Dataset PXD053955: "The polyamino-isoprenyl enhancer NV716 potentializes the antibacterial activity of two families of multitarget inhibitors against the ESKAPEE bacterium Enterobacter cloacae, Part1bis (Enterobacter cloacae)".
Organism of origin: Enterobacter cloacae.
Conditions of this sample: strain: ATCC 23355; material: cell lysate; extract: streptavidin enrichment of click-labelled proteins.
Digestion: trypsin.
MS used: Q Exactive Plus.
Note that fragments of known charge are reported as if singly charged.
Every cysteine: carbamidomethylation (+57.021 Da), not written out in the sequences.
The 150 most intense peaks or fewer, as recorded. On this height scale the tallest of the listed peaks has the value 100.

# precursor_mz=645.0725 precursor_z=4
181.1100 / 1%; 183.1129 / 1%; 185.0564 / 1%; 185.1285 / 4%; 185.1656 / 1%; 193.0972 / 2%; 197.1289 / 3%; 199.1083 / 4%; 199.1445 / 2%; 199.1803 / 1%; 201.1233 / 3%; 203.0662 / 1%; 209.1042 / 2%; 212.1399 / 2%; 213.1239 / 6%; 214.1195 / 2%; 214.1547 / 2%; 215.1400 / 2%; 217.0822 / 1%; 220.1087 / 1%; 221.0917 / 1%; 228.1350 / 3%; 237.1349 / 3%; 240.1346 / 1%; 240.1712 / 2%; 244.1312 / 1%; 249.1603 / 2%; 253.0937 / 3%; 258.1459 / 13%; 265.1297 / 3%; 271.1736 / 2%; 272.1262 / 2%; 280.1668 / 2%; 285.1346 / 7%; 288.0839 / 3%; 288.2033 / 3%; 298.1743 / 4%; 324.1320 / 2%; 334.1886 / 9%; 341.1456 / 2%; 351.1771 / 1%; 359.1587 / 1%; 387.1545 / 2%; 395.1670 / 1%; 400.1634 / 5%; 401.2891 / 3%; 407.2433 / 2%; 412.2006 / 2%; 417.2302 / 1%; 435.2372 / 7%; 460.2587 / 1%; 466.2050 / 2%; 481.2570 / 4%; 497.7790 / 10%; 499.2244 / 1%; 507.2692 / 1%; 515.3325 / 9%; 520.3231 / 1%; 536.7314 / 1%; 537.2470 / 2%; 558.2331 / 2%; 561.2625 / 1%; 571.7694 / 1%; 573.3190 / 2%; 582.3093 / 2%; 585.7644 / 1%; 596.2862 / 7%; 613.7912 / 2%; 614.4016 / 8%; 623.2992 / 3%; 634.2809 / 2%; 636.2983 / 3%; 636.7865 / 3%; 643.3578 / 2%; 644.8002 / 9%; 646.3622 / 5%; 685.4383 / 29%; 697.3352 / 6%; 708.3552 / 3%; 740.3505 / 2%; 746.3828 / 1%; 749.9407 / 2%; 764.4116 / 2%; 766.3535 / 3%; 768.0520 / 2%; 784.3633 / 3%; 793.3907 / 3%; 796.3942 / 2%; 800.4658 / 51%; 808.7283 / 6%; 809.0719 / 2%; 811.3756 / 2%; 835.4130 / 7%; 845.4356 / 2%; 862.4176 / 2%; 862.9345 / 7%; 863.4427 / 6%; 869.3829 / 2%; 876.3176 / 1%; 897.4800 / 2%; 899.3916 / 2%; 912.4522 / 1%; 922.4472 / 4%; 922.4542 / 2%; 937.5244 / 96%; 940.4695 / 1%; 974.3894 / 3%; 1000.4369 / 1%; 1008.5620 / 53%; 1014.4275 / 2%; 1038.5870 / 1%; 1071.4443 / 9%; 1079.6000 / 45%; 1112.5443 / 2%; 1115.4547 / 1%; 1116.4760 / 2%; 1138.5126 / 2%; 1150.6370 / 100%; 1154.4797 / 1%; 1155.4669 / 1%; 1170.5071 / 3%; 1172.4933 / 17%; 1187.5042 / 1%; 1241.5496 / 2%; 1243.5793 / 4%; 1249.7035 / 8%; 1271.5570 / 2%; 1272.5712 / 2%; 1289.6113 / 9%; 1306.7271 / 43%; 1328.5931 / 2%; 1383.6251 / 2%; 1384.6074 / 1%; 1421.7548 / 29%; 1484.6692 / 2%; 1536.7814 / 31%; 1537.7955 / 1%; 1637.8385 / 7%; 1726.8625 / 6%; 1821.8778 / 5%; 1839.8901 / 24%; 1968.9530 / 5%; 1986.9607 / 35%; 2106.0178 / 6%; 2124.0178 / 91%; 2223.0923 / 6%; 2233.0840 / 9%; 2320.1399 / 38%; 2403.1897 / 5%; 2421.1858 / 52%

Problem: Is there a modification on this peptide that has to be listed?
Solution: Yes. Reportable: deamidation on N11.

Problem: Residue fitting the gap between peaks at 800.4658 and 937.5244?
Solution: With a residue mass of 137.0589, histidine (H) matches the gap of 137.0586.

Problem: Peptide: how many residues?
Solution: The peptide has 25 residues.

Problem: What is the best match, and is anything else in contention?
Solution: GVTPVHFDSTN[Deamidated]DGVAAAHDAVNLLR 0.98

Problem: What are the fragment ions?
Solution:
internal AH-CO	181.1100
internal VT-H2O	183.1129
internal DS-H2O	185.0564
internal PV	197.1289
internal TP	199.1083
internal VT	201.1233
internal DS	203.0662
internal AH	209.1042
internal VN	214.1195
internal TN[Deamidated]	217.0822
internal NL	228.1350
internal VH	237.1349
b3-H2O	240.1346
internal HD	253.0937
b3	258.1459
internal DGV	272.1262
internal HF	285.1346
internal N[Deamidated]DG	288.0839
y2	288.2033
internal AHD	324.1320
internal PVH	334.1886
internal AAAH	351.1771
internal N[Deamidated]DGV	387.1545
internal AAHD	395.1670
internal HFD	400.1634
y3	401.2891
internal TPVH	435.2372
y8-H2O++	460.2587
internal PVHF	481.2570
y4	515.3325
b6-H2O	573.3190
internal PVHFD	596.2862
y5	614.4016
y6	685.4383
y7	800.4658
b8-H2O	835.4130
y17++	862.9345
y17++ M+1	863.4427
b9-H2O	922.4472
y8	937.5244
y9	1008.5620
y10	1079.6000
b11-H2O	1138.5126
y11	1150.6370
y12	1249.7035
b12	1271.5570
b12 M+1	1272.5712
y13	1306.7271
y14	1421.7548
y15	1536.7814
y15 M+1	1537.7955
y16	1637.8385
y18-H2O	1821.8778
y18	1839.8901
y19-H2O	1968.9530
y19	1986.9607
y20-H2O	2106.0178
y20	2124.0178
y21	2223.0923
y22	2320.1399
y23	2421.1858

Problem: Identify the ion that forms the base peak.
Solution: The signal at m/z 1150.6370 corresponds to y11, namely the last 11 residues (AAAHDAVNLLR), charge 1+.

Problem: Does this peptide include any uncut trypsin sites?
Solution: Zero.

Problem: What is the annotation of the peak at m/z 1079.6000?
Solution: The annotation at m/z 1079.6000 is y10, which stands for the last 10 residues (AAHDAVNLLR), charge 1+.

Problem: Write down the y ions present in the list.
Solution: y2, y3, y4, y5, y6, y7, y8, y9, y10, y11, y12, y13, y14, y15, y16, y17, y18, y19, y20, y21, y22 and y23.